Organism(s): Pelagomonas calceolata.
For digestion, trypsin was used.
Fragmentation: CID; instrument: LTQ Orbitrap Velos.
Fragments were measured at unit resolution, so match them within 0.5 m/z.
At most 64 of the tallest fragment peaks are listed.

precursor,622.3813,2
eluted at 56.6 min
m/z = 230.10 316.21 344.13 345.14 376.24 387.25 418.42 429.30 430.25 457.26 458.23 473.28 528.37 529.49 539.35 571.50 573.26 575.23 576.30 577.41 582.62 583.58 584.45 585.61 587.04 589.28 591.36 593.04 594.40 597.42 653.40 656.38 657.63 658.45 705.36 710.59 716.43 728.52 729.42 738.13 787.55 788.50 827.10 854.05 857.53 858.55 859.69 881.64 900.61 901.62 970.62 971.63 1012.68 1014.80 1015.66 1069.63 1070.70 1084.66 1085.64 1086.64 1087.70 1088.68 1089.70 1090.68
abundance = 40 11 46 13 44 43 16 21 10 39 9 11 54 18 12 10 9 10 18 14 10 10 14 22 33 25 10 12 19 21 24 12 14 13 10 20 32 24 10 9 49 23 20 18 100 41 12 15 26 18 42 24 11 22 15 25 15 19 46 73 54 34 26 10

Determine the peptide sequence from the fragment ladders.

Precursor: m/z 622.3813; charge: 2+; neutral mass: 1242.748 Da.

The y ladder begins at 19.018 (water plus a proton) and is read from the C-terminus:
y? 387.25: +368.23 = a gap, not read here
y? 716.43: +329.18 = a gap, not read here
y? 787.55: +71.12 = A
y? 900.61: +113.06 = L/I
From the final y ion to the whole peptide (MH+): 343.15 = N with the terminal +229.16

Series: b; read from: N-terminus; start: a proton (1.007):
b1 344.13: +343.12 = N with the terminal +229.16
b2 457.26: +113.13 = L/I
b3 528.37: +71.11 = A
b5 728.52: +200.15 = possibly A + E, or L/I + S, or T + V
b6 857.53: +129.01 = E
b7 970.62: +113.09 = L/I
b8 1069.63: +99.01 = V
(MH+ - H2O) less the final b ion: 156.11 = R

From these steps alone: [TMT6plex]-NLA[200.15 Da]ELVR. Each L may be isoleucine.

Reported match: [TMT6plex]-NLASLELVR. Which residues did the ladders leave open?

200.15 = SL (calculated 200.116)
The whole peptide comes to 1242.750 Da, against 1242.748 measured.

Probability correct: 99%
Marked peaks:
316.21,a1
344.13,b1
387.25,y3
429.30,a2
457.26,b2
458.23,b2 isotope
528.37,b3
529.49,b3 isotope
597.42,b4-H2O
716.43,y6
728.52,b5
729.42,b5 isotope
787.55,y7
788.50,y7 isotope
857.53,b6
858.55,b6 isotope
900.61,y8
901.62,y8 isotope
970.62,b7
971.63,b7 isotope
1069.63,b8
1070.70,b8 isotope